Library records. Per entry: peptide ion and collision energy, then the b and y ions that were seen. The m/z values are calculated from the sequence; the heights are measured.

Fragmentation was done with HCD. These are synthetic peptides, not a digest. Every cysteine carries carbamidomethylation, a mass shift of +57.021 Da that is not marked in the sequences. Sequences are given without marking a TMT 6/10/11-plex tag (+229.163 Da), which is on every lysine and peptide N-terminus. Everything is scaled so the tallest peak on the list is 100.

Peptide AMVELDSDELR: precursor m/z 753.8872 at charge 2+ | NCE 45
175.119 100 y1
288.203 57 y2
301.207 54 b1
417.246 38 y3
432.248 49 b2
531.316 25 b3
619.305 32 y5
660.359 40 b4
773.443 6 b5
847.416 4 y7
888.470 8 b6
1090.529 4 b8

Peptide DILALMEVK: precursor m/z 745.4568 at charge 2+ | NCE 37
345.197 100 b1
376.276 75 y1
458.281 77 b2
460.278 1 y6++
475.344 47 y2
571.365 78 b3
573.362 4 y8++
604.387 34 y3
642.402 97 b4
735.427 53 y4
755.486 70 b5
848.511 45 y5
886.527 27 b6
919.548 55 y6
1015.570 45 b7
1032.632 32 y7
1114.638 19 b8
1145.717 19 y8

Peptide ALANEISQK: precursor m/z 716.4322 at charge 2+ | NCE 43
301.207 100 b1
376.276 36 y1
414.291 56 b2
485.328 34 b3
504.334 17 y2
591.366 36 y3
599.371 35 b4
704.450 15 y4
728.414 53 b5
833.493 6 y5
841.498 11 b6
928.530 6 b7
947.536 6 y6
1018.573 4 y7
1056.589 2 b8
1131.657 4 y8

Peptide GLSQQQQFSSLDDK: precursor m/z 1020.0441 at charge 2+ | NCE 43
287.192 81 b1
376.276 100 y1
400.276 52 b2
487.308 39 b3
491.303 38 y2
606.330 12 y3
615.366 31 b4
719.414 4 y4
743.425 22 b5
806.446 6 y5
871.484 15 b6
893.478 7 y6
999.542 9 b7
1040.546 4 y7
1146.610 2 b8
1168.605 1 y8
1233.642 1 b9

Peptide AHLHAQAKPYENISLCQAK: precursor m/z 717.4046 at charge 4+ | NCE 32
301.207 35 b1
344.708 54 b4++
368.205 6 y4++
376.276 100 y1
380.227 28 b5++
438.266 85 b2
439.271 48 b8+++
444.256 26 b6++
447.313 83 y2
479.775 11 b7++
525.977 7 b10+++
551.350 81 b3
568.991 13 b11+++
575.371 43 y3
607.005 26 b12+++
644.700 7 b13+++
658.404 61 b8++
688.409 26 b4
735.402 61 y4
759.446 15 b5
810.451 4 y17+++
848.486 19 y5
852.983 11 b11++
887.505 15 b6
910.004 30 b12++
935.518 20 y6
958.542 6 b7
966.546 6 b13++

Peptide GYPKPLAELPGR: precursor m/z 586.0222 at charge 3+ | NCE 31
175.119 21 y1
287.192 7 b1
329.193 11 y3
426.751 2 y8++
442.277 38 y4
450.255 20 b2
452.786 46 b4++
501.313 2 b5++
557.855 20 b6++
571.320 6 y5
593.373 16 b7++
605.379 2 y9++
642.357 10 y6
653.906 42 y10++
657.895 100 b8++
714.437 55 b9++
735.438 7 y11++
755.441 4 y7
762.963 2 b10++
791.474 22 b11++
852.494 28 y8
904.566 2 b4

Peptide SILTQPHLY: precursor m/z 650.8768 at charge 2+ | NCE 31
182.081 1 y1
295.165 4 y2
317.202 2 b1
430.286 6 b2
432.224 5 y3
503.798 84 b7++
529.277 17 y4
543.370 16 b3
560.340 26 b8++
644.418 20 b4
758.383 2 y6
772.477 100 b5
869.529 2 b6
1006.588 5 b7

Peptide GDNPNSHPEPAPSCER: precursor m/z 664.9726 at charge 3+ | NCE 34
175.119 10 y1
324.642 10 y5++
402.219 19 b2
408.687 29 y7++
476.228 48 b7++
516.262 19 b3
521.735 19 y9++
589.275 57 b9++
590.264 14 y10++
648.277 24 y5
673.320 14 b11++
727.357 19 b5
814.389 57 b6
816.367 100 y7
945.409 10 y8
951.448 29 b7
1042.462 86 y9

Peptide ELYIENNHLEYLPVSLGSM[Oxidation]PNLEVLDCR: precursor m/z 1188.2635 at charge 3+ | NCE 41
175.119 9 y1
335.150 100 y2
359.213 24 b1
450.177 6 y3
472.297 28 b2
563.261 4 y4
621.819 41 b8++
635.360 54 b3
662.329 9 y5
678.361 14 b9++
742.883 28 b10++
748.444 36 b4
791.372 3 y6
824.414 4 b11++
877.487 29 b5
904.456 3 y7
991.530 24 b6
1105.573 42 b7
1107.586 6 b17++
1115.551 10 y9
1242.632 4 b8
1343.652 2 y23++

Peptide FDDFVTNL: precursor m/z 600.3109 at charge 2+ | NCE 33
132.102 5 y1
246.145 17 y2
347.193 7 y3
377.239 3 b1
492.266 6 b2
607.292 55 b3
754.361 100 b4
853.429 55 b5
954.477 14 b6
1068.520 5 b7

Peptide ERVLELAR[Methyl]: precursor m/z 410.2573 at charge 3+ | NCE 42
187.132 2 y3++
189.135 100 y1
258.161 38 b2++
260.172 25 y2
307.695 5 b3++
308.195 1 y5++
359.213 24 b1
364.237 7 b4++
373.256 40 y3
428.758 28 b5++
435.780 7 y7++
485.300 6 b6++
502.298 37 y4
515.314 2 b2
520.819 1 b7++
615.382 23 y5
714.451 9 y6
856.509 4 b5

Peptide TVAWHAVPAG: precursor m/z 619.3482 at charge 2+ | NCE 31
244.129 42 y3
343.198 4 y4
412.734 66 b5++
430.286 1 b2
448.253 100 b6++
497.787 29 b7++
501.323 5 b3
687.403 11 b4
824.462 6 b5
895.499 13 b6
994.567 15 b7